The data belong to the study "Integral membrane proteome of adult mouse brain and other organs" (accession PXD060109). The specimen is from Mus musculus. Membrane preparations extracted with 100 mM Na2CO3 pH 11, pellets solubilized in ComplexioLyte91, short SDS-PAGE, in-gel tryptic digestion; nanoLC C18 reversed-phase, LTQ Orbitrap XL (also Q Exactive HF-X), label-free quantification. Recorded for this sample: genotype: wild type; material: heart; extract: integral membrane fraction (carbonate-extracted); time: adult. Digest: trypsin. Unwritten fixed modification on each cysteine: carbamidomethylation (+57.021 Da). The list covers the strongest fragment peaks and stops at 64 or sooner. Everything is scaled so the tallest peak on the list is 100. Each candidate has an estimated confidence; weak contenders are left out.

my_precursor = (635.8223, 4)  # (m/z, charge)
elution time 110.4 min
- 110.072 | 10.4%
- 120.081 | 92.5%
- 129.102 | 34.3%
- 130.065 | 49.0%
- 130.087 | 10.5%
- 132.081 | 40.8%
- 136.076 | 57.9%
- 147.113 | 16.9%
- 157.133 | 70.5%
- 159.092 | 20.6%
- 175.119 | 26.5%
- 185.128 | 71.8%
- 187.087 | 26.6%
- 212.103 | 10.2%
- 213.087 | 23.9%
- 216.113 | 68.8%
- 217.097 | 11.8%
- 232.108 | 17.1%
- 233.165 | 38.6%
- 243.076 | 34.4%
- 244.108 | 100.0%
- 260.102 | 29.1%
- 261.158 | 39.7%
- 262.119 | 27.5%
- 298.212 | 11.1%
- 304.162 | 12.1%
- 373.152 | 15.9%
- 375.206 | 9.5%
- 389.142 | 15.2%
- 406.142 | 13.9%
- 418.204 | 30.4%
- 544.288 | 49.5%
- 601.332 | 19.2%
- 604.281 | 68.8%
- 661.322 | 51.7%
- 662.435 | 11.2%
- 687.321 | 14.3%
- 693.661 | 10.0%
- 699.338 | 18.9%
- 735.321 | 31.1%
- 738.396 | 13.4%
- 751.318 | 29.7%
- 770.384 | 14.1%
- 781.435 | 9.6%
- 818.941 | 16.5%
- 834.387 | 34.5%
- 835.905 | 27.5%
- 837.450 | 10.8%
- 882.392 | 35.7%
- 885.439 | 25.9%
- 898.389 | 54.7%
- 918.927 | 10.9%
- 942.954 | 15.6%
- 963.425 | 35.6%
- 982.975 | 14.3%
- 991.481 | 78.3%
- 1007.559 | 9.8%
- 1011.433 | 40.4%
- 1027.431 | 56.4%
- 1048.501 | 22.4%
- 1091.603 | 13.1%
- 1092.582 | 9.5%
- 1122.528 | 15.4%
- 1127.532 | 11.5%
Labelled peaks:
120.081	Imm-F
991.481	y16++
185.128	b2
157.133	a2
661.322	y16+++
544.288	y4
261.158	y2
129.102	y1-H2O
835.905	y13++
885.439	y14++
1048.501	y17++
159.092	Imm-W
147.113	y1
942.954	y15++
389.142	internal-SWD
770.384	y6
298.212	b3
130.087	y1-NH3
Rank 1: LALFNPDVSWDRKNNPEPWNK - 0.99
Modified residues: none | Matched intensity: 35% | Cleavages seen: 11 of 20 | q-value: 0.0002 | From protein: Cytochrome c oxidase subunit NDUFA4 (Ndufa4, Q62425) | Protein positions: 36-56 | Species: Mus musculus
Likely co-fragmented peptide: GWEFM(ox)WNER/2 at m/z 635.77, with y1 175.119, b2 244.108, y2 304.162, b3 373.152, y3 418.204, y4 604.281, y5 751.318, y6 898.389, y7 1027.431